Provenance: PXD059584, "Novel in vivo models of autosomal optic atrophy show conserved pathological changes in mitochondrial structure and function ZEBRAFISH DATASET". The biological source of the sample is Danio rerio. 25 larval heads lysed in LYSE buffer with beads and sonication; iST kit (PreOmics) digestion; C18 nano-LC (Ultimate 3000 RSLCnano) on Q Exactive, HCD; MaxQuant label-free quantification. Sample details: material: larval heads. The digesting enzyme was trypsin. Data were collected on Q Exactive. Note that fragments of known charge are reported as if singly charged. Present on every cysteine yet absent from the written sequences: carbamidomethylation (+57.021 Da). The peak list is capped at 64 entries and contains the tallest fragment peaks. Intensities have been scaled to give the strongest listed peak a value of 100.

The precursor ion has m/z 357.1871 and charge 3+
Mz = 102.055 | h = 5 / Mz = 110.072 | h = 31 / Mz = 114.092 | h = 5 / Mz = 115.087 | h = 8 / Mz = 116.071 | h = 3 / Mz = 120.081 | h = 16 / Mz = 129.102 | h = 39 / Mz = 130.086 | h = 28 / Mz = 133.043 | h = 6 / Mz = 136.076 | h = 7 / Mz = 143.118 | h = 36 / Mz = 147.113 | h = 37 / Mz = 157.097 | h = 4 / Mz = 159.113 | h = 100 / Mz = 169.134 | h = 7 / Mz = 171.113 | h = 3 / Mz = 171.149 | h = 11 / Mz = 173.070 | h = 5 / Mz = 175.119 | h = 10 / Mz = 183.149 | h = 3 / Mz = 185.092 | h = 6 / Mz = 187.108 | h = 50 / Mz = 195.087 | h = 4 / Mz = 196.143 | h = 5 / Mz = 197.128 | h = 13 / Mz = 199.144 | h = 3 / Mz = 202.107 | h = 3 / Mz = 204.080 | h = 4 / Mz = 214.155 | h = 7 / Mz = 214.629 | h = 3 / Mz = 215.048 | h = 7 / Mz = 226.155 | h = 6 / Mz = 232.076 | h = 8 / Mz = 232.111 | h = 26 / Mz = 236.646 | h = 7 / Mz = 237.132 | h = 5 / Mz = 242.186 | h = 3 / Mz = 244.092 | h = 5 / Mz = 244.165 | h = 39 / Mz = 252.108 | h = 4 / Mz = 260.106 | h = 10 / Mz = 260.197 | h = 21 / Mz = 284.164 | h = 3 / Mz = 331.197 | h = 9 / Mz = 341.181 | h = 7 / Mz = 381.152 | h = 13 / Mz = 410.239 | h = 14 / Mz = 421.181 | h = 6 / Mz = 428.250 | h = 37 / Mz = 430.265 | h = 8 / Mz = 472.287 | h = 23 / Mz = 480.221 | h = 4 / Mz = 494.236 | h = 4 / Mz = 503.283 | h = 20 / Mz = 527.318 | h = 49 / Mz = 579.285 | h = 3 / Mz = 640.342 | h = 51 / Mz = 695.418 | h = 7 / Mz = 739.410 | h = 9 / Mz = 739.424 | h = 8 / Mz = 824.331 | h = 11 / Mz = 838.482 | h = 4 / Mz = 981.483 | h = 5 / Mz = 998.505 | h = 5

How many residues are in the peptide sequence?
The peptide has 10 residues.

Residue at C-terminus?
Lysine, symbol K.

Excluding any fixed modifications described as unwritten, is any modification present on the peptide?
No modifications to list.

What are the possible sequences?
ACVVHGGELK (0.99)

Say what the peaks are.
640.342 → y6
129.102 → y1-H2O
147.113 → y1
428.250 → y4-H2O
110.072 → imm(H)
130.086 → y1-NH3
260.197 → y2
503.283 → y5
381.152 → internal HGGE
739.410 → y7
232.076 → b2
133.043 → imm(C(cam))
998.505 → y9
102.055 → imm(E)
981.483 → y9-NH3
244.092 → internal GGE
252.108 → internal HGG
838.482 → y8
204.080 → a2
214.629 → y4-H2O++
242.186 → y2-H2O

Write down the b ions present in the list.
b2.